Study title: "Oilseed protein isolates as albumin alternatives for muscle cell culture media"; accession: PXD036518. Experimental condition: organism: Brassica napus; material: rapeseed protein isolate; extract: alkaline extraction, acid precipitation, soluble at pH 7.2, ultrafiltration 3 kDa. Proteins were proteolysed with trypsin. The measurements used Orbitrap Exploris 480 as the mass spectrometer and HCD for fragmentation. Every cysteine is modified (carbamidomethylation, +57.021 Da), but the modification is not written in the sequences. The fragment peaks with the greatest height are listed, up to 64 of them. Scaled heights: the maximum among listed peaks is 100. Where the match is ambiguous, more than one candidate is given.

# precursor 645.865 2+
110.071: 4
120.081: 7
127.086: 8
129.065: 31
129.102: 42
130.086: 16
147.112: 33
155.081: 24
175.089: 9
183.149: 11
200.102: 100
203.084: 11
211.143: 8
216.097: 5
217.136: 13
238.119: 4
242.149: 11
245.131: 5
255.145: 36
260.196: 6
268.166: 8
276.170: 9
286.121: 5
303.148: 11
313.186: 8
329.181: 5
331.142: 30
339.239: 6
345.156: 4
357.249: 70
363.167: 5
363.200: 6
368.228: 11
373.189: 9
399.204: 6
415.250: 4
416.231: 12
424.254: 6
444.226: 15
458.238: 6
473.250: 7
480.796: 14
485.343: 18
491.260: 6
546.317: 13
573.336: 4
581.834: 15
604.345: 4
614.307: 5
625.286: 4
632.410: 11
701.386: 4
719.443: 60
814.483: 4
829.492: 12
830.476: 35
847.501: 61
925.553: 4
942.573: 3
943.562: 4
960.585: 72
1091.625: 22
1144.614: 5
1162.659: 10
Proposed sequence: GAAMLQSFKPIK (prob. 0.99)
Modifications: none
Matched intensity: 85%
Bond coverage: 10 of 11
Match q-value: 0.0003
Order taken from the database: G1-A2
Peak identities: 120.081 is immonium F; 129.065 is b2; 129.102 is y1-H2O; 130.086 is y1-NH3; 147.112 is y1; 175.089 is int AM-CO; 183.149 is int PI-CO; 200.102 is b3; 203.084 is int AM; 211.143 is int PI; 216.097 is int QS; 217.136 is int ML-CO; 242.149 is int LQ; 245.131 is int ML; 260.196 is y2; 276.170 is int FK; 303.148 is a4; 329.181 is int LQS; 331.142 is b4; 339.239 is y3-H2O; 345.156 is int QSF-H2O; 357.249 is y3; 363.167 is int QSF; 363.200 is int SFK; 373.189 is int MLQ; 415.250 is y7-H2O 2+; 416.231 is a5; 424.254 is y7 2+; 444.226 is b5; 480.796 is y8 2+; 485.343 is y4; 491.260 is int QSFK; 546.317 is y9 2+; 581.834 is y10 2+; 632.410 is y5; 719.443 is y6; 829.492 is y7-H2O; 830.476 is y7-NH3; 847.501 is y7; 942.573 is y8-H2O; 943.562 is y8-NH3; 960.585 is y8; 1091.625 is y9; 1144.614 is b11; 1162.659 is y10